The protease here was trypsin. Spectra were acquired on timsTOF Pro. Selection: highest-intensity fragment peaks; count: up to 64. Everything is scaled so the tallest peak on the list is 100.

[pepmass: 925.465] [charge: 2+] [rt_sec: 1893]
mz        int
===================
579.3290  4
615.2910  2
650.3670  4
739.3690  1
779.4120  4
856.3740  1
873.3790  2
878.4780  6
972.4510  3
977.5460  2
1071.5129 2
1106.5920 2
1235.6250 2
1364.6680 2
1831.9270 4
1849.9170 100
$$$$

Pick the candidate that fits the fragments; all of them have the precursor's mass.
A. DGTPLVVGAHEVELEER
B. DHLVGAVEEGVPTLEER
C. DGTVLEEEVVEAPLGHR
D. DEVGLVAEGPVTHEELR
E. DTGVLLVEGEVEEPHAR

It's C: DGTVLEEEVVEAPLGHR.

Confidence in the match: 99%
Peak identities:
579.3290,y5
615.2910,b6
650.3670,y6
739.3690,y13^2
779.4120,y7
873.3790,b8
878.4780,y8
972.4510,b9
977.5460,y9
1071.5129,b10
1106.5920,y10
1235.6250,y11
1364.6680,y12
1849.9170,precursor